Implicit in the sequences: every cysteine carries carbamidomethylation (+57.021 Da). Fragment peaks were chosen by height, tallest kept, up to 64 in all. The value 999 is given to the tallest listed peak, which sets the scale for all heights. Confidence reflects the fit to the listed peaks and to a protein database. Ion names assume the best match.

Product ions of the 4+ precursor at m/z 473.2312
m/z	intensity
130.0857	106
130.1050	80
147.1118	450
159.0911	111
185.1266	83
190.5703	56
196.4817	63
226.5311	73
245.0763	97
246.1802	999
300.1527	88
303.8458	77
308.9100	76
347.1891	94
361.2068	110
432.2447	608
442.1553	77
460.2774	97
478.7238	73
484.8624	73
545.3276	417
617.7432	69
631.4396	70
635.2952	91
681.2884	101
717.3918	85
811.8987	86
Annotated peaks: 147.11 = y1, 246.18 = y2, 361.21 = y3, 432.24 = y4, 545.33 = y5, 681.29 = b5, 478.72 = b7++, 130.09 = y1-NH3, 185.13 = internal IA, 300.15 = internal IAD
Leading candidate: KYEMEKFEEMIADVK, high
Calculated mass: 1888.8951 Da; Error: +0.3 ppm; Backbone bonds with an ion: 7 of 14; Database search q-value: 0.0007; Order not shown by the fragments: K1-E5, K6-F7, E8-M10

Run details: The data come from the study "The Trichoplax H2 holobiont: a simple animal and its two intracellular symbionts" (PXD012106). Species of origin: Trichoplax sp. H2. Digestion of the proteins employed trypsin. MS instrument: Q Exactive | fragmentation: HCD.